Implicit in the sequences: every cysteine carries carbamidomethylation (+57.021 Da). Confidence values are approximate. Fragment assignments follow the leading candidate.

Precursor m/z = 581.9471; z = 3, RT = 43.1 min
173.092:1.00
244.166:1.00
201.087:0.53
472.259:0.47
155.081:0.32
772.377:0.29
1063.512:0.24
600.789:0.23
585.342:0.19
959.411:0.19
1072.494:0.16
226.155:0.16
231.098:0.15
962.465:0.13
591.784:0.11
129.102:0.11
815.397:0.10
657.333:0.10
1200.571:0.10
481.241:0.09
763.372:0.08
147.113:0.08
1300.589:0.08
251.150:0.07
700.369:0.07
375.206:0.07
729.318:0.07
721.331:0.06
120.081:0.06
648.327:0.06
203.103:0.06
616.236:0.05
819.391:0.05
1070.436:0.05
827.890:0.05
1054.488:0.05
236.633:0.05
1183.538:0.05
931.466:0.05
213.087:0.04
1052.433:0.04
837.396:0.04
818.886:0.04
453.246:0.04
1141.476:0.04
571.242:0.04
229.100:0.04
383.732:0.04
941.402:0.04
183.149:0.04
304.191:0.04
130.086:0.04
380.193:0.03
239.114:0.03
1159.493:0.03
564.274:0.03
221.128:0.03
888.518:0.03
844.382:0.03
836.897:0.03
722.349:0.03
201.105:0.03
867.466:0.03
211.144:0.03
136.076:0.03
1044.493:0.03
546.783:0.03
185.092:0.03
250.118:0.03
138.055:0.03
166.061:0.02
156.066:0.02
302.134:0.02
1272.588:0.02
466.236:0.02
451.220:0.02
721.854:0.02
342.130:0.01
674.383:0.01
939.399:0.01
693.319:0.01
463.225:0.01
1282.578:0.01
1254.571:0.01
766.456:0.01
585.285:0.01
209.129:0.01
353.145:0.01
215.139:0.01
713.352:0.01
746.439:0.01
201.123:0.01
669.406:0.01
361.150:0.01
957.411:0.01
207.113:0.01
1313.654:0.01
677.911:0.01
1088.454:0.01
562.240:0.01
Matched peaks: y1 (147.113), y2 (244.166), y3 (375.206), y4 (472.259), y4(2+) (236.633), y5 (585.342), y6 (700.369), y7 (815.397), y8 (962.465), y9 (1063.512), y10 (1200.571), y10(2+) (600.789), y11 (1313.654), y11(2+) (657.333), y12(2+) (721.854), y13(2+) (772.377), y14(2+) (836.897), b2 (201.087), b3 (302.134), b10 (1159.493), y1-H2O (129.102), y1-NH3 (130.086), y2-H2O (226.155), y10-NH3 (1183.538), y10-H2O(2+) (591.784), y11-H2O(2+) (648.327), y13-H2O(2+) (763.372), y14-H2O(2+) (827.890), b10-H2O (1141.476), b10-H2O(2+) (571.242), b11-H2O (1254.571), a2 (173.092), internal IP-CO (183.149), internal PM-CO (201.105), internal ET-CO (203.103), internal IP (211.144), internal ET-H2O (213.087), internal PM (229.100), internal ET (231.098), internal HT (239.114), internal IH (251.150), internal EIH (380.193), internal TEIH (481.241), imm. F (120.081), y14(2+) M+1 (837.396)
Assignment: AETEIHTFDDIPMPK
Certainty: 0.99
Modified residues: none
Chemical formula: C77H118N18O26S
Calculated monoisotopic mass: 1742.8185 Da
Mass error: +0.5 ppm
Intensity explained: 75%
Backbone bonds with an ion: 14 of 14
From protein: Sll1785 protein (sll1785, P73600)
Residues: 31-45
Taxon: Synechocystis sp.
Termini: one end was not made by the enzyme
Residues whose order the peaks leave open: none

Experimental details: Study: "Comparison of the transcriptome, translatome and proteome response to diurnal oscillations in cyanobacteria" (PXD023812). Taxon: Synechocystis sp. PCC 6803 substr. GT-I. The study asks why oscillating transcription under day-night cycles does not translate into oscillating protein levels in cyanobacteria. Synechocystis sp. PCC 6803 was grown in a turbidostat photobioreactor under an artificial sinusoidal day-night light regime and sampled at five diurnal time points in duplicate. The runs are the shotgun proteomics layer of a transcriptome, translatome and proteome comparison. Conditions of this sample: strain: PCC 6803 substrain GT-I; material: cells; medium: BG-11; setting: turbidostat photobioreactor, artificial day-night light regime, 7% CO2. The peptides come from proteins digested with trypsin. Mass spectrometer: Q Exactive HF. Fragmentation method: HCD.